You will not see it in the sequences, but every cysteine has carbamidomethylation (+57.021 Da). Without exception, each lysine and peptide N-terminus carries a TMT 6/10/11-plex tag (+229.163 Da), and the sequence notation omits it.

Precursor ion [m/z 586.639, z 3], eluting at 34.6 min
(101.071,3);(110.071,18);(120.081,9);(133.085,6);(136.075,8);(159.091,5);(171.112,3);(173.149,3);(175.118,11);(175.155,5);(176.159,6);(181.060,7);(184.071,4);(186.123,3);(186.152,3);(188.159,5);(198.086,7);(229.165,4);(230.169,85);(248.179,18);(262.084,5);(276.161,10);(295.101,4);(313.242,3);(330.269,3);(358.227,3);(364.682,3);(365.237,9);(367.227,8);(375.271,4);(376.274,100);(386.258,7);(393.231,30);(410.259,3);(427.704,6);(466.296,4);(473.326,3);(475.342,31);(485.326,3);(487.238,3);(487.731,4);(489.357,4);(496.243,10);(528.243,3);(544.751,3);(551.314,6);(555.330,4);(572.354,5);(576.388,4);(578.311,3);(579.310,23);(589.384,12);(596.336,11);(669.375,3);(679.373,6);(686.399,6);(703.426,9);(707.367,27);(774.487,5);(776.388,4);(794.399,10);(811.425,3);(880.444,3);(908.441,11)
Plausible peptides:
1. YWQSNM(+15.99)NNVK - 99%
Calculated mass: 1756.8972 Da | Share of listed intensity explained: 63% | Backbone bonds with an ion: 9 of 9 | Protein: pre-mRNA 3' end processing protein WDR33 (Wdr33, Q8K4P0) | Stretches of unproven order: none
Annotated peaks:
(101.071,3) [immonium Q];(110.071,18) [?];(120.081,9) [?];(133.085,6) [?];(136.075,8) [immonium Y];(159.091,5) [immonium W];(171.112,3) [?];(173.149,3) [?];(175.118,11) [?];(175.155,5) [?];(176.159,6) [?];(181.060,7) [?];(184.071,4) [?];(186.123,3) [?];(186.152,3) [?];(188.159,5) [?];(198.086,7) [?];(229.165,4) [?];(230.169,85) [intact tag];(248.179,18) [?];(262.084,5) [internal NM(+15.99)];(276.161,10) [?];(295.101,4) [?];(313.242,3) [?];(330.269,3) [?];(358.227,3) [?];(364.682,3) [?];(365.237,9) [a1];(367.227,8) [?];(375.271,4) [?];(376.274,100) [y1];(386.258,7) [?];(393.231,30) [b1];(410.259,3) [?];(427.704,6) [?];(466.296,4) [?];(473.326,3) [?];(475.342,31) [y2];(485.326,3) [?];(487.238,3) [?];(487.731,4) [?];(489.357,4) [?];(496.243,10) [?];(528.243,3) [?];(544.751,3) [?];(551.314,6) [a2];(555.330,4) [?];(572.354,5) [y3-NH3];(576.388,4) [?];(578.311,3) [?];(579.310,23) [b2];(589.384,12) [y3];(596.336,11) [?];(669.375,3) [?];(679.373,6) [a3];(686.399,6) [y4-NH3];(703.426,9) [y4];(707.367,27) [b3];(774.487,5) [?];(776.388,4) [b4-H2O];(794.399,10) [b4];(811.425,3) [?];(880.444,3) [a5];(908.441,11) [b5]

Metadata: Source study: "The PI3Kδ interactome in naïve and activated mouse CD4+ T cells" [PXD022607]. Sample from Mus musculus. Experimental condition: material: CD4+ T cell blasts; extract: streptavidin affinity purification; mixed: p110δ-AviTag vs control pull-down, unstimulated vs TCR-stimulated. The digestion used trypsin. MS/MS on Q Exactive Plus, fragmentation by HCD.